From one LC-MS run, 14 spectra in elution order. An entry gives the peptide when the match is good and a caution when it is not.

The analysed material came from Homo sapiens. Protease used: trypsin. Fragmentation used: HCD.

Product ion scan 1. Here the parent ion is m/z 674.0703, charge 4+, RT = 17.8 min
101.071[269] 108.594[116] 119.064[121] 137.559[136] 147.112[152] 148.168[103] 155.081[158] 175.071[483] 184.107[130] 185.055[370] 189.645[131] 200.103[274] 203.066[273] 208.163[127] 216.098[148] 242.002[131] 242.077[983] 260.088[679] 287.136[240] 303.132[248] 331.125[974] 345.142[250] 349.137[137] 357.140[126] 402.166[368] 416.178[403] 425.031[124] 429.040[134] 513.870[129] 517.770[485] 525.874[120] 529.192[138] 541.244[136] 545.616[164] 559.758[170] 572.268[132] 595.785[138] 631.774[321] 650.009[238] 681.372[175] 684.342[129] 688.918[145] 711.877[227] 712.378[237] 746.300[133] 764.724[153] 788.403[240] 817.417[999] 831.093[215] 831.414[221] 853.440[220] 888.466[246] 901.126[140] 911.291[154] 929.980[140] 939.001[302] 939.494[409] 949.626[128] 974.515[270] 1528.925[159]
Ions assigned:
y1 147.112
y12^2 711.877
y14^2 817.417
y16^2 888.466
y18^2 974.515
y18^3 650.009
y21^3 764.724
y22^3 788.403
y24^3 831.093
b2 203.066
b3 260.088
b4 331.125
b5 402.166
b8 746.300
y17-18^2 929.980
b2-18 185.055
b3-18 242.077
a2 175.071
a4 303.132
internal QA 200.103
internal SGA 216.098
internal SGAA 287.136
internal SEQ 345.142
internal SSSS 349.137
internal ASEQ 416.178
imm. Q 101.071
y12^2 13C 712.378
Suggested sequence: DSGAASEQATAAPNPC[+57.0215]SSSSRTTRRK, probability 90%
Mods: carbamidomethylation on C16; Backbone bonds with an ion: 9 of 25

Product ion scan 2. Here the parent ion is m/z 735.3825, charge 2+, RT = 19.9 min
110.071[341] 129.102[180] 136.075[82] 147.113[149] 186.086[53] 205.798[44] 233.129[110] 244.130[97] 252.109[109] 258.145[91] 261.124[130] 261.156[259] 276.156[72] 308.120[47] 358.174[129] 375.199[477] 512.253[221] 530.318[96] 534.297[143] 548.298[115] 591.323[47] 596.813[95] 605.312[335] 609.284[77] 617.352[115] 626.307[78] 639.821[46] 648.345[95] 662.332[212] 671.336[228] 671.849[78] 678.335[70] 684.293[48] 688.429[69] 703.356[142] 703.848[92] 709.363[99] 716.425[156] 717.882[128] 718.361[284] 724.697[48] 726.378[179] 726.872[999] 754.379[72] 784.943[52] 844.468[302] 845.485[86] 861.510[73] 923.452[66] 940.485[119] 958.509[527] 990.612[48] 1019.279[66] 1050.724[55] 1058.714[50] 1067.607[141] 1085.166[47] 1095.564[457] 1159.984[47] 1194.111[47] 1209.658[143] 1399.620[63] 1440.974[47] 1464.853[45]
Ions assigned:
y1 147.113
y2 261.156
y3 375.199
y4 512.253
y5 626.307
y10 1209.658
b2 261.124
b4 530.318
b5 617.352
b7 844.468
b8 958.509
b9 1095.564
b9^2 548.298
b10^2 605.312
b11^2 662.332
y1-18 129.102
y2-17 244.130
y3-17 358.174
y5-17 609.284
y10-17^2 596.813
y11-17^2 678.335
b8-18 940.485
a2 233.129
prec-18^2 726.378
prec-17^2 726.872
internal NH 252.109
imm. H 110.071
imm. Y 136.075
Suggested sequence: PYLRSVQNHNNK, probability 99%
Mods: none; Backbone bonds with an ion: 8 of 11

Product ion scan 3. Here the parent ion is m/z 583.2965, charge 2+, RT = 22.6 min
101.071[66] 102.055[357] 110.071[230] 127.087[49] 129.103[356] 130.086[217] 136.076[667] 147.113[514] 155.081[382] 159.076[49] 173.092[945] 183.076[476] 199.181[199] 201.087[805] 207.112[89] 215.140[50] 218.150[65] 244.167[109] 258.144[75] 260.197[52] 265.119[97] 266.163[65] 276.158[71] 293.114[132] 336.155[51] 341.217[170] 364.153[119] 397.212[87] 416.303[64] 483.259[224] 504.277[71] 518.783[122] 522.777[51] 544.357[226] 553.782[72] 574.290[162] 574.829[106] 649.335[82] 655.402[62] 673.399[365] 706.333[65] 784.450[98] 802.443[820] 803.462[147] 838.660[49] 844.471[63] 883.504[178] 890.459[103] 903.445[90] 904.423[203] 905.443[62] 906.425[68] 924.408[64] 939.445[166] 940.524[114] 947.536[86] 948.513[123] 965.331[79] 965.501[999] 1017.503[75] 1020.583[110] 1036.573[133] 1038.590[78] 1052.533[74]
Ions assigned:
y1 147.113
y2 260.197
y3 416.303
y4 544.357
y5 673.399
y6 802.443
y7 965.501
y7^2 483.259
b2 201.087
b3 364.153
y1-18 129.103
y1-17 130.086
b2-18 183.076
a1 102.055
a2 173.092
a3 336.155
prec-18^2 574.290
internal YE-28 265.119
internal YE 293.114
imm. Q 101.071
imm. Y 136.076
Suggested sequence: [+42.0106]-SAYEEQRIK, probability 99%
Mods: acetylation on the N-terminus; Backbone bonds with an ion: 7 of 8

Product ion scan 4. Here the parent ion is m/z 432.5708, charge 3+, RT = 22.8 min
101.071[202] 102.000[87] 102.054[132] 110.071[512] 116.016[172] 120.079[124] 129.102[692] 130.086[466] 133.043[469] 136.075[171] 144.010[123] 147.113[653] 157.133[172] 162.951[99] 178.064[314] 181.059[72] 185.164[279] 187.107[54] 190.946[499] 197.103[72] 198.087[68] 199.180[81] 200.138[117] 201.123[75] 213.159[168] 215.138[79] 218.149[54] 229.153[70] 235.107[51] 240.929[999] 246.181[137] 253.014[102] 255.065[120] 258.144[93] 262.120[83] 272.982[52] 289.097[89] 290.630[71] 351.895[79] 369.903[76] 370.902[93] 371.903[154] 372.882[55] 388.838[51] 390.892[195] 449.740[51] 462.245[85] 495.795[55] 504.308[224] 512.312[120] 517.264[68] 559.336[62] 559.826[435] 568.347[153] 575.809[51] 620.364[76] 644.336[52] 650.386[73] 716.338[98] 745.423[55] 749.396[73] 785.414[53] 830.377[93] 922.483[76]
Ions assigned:
y1 147.113
y2 246.181
y8^2 504.308
y9^2 568.347
b2 289.097
b6 785.414
b7 922.483
y1-18 129.102
y1-17 130.086
y2-17 229.153
y5-17 650.386
y8-17^2 495.795
y9-17^2 559.826
a1 133.043
imm. Q 101.071
imm. H 110.071
Suggested sequence: C[+57.0215]QNLLRHQVK, probability 99%
Mods: carbamidomethylation on C1; Backbone bonds with an ion: 6 of 9

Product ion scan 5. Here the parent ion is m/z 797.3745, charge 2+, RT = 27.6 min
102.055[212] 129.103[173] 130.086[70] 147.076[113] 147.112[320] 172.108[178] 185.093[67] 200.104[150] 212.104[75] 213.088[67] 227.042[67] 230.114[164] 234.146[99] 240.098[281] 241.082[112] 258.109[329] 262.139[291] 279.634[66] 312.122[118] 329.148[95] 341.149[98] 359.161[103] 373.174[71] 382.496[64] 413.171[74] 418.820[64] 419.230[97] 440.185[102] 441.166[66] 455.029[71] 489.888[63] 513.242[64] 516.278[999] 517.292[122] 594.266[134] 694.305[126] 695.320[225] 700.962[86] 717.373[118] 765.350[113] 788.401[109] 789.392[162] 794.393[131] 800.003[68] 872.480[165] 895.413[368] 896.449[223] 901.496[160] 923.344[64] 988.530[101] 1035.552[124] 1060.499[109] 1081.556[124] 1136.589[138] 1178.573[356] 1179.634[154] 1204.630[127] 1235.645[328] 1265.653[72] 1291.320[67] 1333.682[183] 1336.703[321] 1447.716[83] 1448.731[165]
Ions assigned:
y1 147.112
y5 594.266
y8 895.413
y11 1178.573
b2 258.109
b3 359.161
y1-18 129.103
y1-17 130.086
b2-18 240.098
b2-17 241.082
b3-18 341.149
a1 102.055
a2 230.114
Suggested sequence: [+42.0106]-SQTGPSVTVTC[+57.0215]TEGK, probability 90%
Mods: acetylation on the N-terminus and carbamidomethylation on C11; Backbone bonds with an ion: 6 of 14

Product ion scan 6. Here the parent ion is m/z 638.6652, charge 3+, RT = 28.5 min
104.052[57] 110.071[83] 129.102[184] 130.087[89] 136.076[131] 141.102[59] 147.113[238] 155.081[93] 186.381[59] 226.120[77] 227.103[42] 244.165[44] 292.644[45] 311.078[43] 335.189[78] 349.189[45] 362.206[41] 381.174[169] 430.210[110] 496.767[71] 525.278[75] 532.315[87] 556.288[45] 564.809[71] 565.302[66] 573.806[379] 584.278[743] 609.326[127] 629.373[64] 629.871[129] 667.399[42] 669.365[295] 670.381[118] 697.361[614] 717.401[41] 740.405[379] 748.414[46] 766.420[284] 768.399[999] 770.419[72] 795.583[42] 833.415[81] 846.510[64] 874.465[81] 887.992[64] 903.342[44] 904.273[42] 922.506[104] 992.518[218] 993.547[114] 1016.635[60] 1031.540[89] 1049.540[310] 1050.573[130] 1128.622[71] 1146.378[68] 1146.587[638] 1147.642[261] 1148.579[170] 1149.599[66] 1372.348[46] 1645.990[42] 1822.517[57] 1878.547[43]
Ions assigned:
y1 147.113
y3 362.206
y5 532.315
y6 669.365
y6^2 335.189
y7 766.420
y9 992.518
y9^2 496.767
y10 1049.540
y10^2 525.278
y11 1146.587
y11^2 573.806
y12^2 609.326
b4 430.210
b6 584.278
b6^2 292.644
b7 697.361
b7^2 349.189
b8 768.399
b12 1148.579
y1-18 129.102
y1-17 130.087
y7-18 748.414
y10-18 1031.540
a6 556.288
a8 740.405
internal GP 155.081
internal APG 226.120
internal PE 227.103
imm. H 110.071
Suggested sequence: RESGPGIAPGPEPHGLTNK, probability 99%
Mods: none; Backbone bonds with an ion: 11 of 18

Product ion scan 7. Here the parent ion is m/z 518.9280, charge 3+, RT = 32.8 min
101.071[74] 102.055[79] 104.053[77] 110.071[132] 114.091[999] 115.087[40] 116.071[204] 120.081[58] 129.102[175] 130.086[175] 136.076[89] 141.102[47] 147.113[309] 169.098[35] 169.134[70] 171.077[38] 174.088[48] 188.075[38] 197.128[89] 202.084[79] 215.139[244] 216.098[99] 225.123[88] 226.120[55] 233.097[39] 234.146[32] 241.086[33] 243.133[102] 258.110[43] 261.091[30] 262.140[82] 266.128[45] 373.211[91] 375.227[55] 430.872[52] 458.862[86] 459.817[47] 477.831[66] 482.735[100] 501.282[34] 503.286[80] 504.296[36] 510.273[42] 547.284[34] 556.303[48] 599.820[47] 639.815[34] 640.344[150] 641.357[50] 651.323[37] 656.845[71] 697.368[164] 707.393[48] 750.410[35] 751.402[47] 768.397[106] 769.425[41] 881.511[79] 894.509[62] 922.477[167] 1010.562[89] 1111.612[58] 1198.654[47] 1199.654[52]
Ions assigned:
y1 147.113
y2 262.140
y3 375.227
y4 503.286
y5 640.344
y6 768.397
b2 243.133
y1-18 129.102
y1-17 130.086
y9-18^2 547.284
b2-18 225.123
a1 114.091
a2 215.139
internal NS-28 174.088
internal NS 202.084
internal TN 216.098
imm. Q 101.071
imm. E 102.055
imm. H 110.071
Suggested sequence: [+42.0106]-VTNSTELQHQLDK, probability 99%
Mods: acetylation on the N-terminus; Backbone bonds with an ion: 7 of 12

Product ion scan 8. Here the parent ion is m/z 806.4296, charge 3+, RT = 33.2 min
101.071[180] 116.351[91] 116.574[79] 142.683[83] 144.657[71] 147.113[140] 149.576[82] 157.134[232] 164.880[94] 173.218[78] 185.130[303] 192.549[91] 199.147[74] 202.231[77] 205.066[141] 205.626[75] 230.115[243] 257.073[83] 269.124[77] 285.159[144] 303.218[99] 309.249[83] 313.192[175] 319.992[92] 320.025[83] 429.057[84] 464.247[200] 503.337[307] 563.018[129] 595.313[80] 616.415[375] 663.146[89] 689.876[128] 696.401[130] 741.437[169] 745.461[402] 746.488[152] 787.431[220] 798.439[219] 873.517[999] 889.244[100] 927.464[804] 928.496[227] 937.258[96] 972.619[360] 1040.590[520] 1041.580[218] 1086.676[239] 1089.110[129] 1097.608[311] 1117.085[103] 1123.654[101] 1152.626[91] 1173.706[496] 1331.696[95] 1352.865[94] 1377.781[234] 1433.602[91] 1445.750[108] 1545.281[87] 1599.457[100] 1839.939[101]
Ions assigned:
y1 147.113
y2 303.218
y4 503.337
y5 616.415
y6 745.461
y7 873.517
y20^2 1117.085
b2 185.130
b3 313.192
b8 798.439
b9 927.464
b9^2 464.247
a2 157.134
imm. Q 101.071
Suggested sequence: IAQGRGSQELGM[+15.9949]SNVQELSLRK, probability 90%
Mods: oxidation on M12; Backbone bonds with an ion: 10 of 21

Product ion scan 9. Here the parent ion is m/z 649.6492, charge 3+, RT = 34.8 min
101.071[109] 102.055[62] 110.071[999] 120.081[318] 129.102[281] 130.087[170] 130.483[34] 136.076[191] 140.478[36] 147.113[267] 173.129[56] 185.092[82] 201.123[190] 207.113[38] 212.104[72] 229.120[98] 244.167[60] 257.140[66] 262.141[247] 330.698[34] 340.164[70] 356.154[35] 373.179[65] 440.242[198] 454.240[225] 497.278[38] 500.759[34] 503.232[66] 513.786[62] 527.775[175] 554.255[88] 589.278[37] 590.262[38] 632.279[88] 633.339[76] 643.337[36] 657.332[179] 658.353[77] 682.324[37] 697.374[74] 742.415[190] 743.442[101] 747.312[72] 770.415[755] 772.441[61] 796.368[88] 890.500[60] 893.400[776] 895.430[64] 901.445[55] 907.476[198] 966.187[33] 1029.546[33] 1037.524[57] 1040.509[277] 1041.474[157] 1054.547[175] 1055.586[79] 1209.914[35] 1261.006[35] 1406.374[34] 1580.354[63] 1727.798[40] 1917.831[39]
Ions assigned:
y1 147.113
y2 262.141
y7 893.400
b3 373.179
b6 657.332
b7 770.415
b8 907.476
b8^2 454.240
b9 1054.547
b9^2 527.775
y1-18 129.102
y1-17 130.087
b3-17 356.154
b9-17 1037.524
a1 102.055
internal PN 212.104
internal PNQ 340.164
imm. Q 101.071
imm. H 110.071
imm. F 120.081
imm. Y 136.076
Suggested sequence: ESRVANLHFPNQYEDK, probability 99%
Mods: none; Backbone bonds with an ion: 7 of 15

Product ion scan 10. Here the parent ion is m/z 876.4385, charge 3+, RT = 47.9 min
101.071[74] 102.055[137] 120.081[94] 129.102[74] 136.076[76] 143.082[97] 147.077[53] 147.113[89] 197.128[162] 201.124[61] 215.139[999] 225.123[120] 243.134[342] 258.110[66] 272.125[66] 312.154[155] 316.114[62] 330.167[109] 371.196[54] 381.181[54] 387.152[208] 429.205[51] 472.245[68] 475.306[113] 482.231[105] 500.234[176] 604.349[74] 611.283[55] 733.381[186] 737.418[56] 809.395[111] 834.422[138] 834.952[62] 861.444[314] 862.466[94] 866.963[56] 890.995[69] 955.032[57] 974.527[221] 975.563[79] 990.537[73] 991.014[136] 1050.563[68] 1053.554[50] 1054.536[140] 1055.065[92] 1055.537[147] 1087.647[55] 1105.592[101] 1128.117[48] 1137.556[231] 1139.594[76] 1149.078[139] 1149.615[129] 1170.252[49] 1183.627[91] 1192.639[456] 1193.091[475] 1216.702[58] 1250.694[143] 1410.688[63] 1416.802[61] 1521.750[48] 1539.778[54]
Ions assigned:
y1 147.113
y4 475.306
y5 604.349
y6 733.381
y7 861.444
y8 974.527
y14^2 834.422
y20^2 1149.078
b2 243.134
b3 330.167
y1-18 129.102
y2-17 201.124
b2-18 225.123
b3-18 312.154
b5-18 500.234
a1 102.055
a2 215.139
internal QE 258.110
internal QEL 371.196
internal QEE 387.152
imm. Q 101.071
Suggested sequence: ELSSTEAQLHDAQELLQEETRAK isolated at M+1, probability 50%; else ELSSTEAQ[+0.9840]LHDAQELLQEETRAK, probability 35%

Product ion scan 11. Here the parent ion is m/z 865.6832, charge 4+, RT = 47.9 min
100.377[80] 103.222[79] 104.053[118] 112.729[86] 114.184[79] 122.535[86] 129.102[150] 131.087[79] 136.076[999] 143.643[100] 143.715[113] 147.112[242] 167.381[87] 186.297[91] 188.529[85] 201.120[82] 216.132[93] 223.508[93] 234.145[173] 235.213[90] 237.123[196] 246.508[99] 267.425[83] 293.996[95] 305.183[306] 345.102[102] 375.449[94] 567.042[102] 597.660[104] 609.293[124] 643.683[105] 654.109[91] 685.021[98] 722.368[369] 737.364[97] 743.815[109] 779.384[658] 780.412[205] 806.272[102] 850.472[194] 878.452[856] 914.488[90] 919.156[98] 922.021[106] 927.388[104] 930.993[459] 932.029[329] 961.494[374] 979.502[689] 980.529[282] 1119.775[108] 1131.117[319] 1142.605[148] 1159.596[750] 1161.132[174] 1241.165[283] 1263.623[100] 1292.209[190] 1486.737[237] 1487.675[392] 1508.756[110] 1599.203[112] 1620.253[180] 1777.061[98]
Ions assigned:
y1 147.112
y2 234.145
y3 305.183
y17^2 930.993
y22^2 1159.596
b5 609.293
b6 722.368
b7 779.384
b8 878.452
b9 979.502
b26^3 961.494
y1-18 129.102
y2-18 216.132
internal GGDD 345.102
imm. M 104.053
imm. Y 136.076
Suggested sequence: TGRYMIGVTYGGDDIPLSPYRIRATQTGDASK, probability 90%
Mods: none; Backbone bonds with an ion: 11 of 31

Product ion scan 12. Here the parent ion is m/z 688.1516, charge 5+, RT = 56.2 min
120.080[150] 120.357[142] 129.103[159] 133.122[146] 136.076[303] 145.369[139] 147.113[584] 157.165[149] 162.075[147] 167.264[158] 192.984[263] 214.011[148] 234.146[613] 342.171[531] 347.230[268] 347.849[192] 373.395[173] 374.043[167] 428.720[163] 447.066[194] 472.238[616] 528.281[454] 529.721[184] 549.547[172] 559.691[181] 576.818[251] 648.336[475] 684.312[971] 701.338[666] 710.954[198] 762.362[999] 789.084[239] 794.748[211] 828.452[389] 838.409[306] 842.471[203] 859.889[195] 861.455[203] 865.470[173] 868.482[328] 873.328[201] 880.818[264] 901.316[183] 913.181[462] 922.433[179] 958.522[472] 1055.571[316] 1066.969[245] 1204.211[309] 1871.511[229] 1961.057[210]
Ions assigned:
y1 147.113
y2 234.146
y3 347.230
y7 762.362
y10^2 528.281
y22^3 861.455
b6 701.338
b20^3 794.748
y1-18 129.103
b4-17 472.238
b6-17 684.312
b6-18^2 342.171
imm. F 120.080
imm. Y 136.076
Suggested sequence: QFRGPDPGVPAYRFVRFDYIPPVNADDLSK, probability 60%; else another sequence or form, probability 40%

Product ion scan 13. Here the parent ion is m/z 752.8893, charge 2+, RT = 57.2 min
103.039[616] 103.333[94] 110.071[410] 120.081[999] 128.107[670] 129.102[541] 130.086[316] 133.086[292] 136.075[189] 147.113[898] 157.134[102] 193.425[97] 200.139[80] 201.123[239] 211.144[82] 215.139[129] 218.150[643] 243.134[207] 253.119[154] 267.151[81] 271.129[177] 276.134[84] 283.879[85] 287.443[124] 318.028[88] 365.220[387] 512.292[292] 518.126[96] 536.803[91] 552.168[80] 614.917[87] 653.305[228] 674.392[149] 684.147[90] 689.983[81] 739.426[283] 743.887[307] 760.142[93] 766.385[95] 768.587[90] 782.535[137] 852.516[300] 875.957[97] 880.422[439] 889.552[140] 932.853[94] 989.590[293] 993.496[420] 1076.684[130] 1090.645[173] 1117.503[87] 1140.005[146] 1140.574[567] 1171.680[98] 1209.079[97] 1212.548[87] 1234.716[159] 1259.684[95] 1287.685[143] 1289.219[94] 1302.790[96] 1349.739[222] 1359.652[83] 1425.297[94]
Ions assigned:
y1 147.113
y2 218.150
y3 365.220
y4 512.292
y6 739.426
b2 271.129
b7 766.385
b8 880.422
b9 993.496
b10 1140.574
y1-18 129.102
y1-17 130.086
y2-18 200.139
y2-17 201.123
y9-18^2 536.803
b2-18 253.119
a1 128.107
a2 243.134
prec-18^2 743.887
imm. H 110.071
imm. F 120.081
Suggested sequence: [+42.0106]-LDGSTHLNIFFAK, probability 99%
Mods: acetylation on the N-terminus; Backbone bonds with an ion: 7 of 12

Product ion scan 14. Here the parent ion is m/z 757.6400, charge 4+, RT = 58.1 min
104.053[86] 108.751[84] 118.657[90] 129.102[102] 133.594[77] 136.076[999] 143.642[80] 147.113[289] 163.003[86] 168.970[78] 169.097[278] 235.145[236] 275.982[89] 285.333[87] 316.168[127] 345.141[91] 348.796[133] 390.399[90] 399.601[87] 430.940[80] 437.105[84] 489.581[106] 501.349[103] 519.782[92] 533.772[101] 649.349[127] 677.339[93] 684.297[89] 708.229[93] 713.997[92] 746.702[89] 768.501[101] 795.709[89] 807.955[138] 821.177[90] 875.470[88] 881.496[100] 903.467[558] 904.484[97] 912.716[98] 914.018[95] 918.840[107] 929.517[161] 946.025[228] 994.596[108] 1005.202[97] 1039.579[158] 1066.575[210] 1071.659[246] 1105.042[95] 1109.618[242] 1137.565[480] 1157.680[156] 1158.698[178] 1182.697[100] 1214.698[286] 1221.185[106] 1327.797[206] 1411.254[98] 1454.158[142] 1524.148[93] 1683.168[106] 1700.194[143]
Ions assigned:
y1 147.113
y4 501.349
y7 881.496
b7 903.467
b8^2 533.772
b9 1137.565
y1-18 129.102
a2 235.145
internal PAF 316.168
internal PAFTM[+15.9949]L 677.339
imm. M 104.053
imm. Y 136.076
Suggested sequence: YVERIQNYAPAFTM[+15.9949]LGYLNEHLQLK, probability 90%
Mods: oxidation on M14; Backbone bonds with an ion: 6 of 24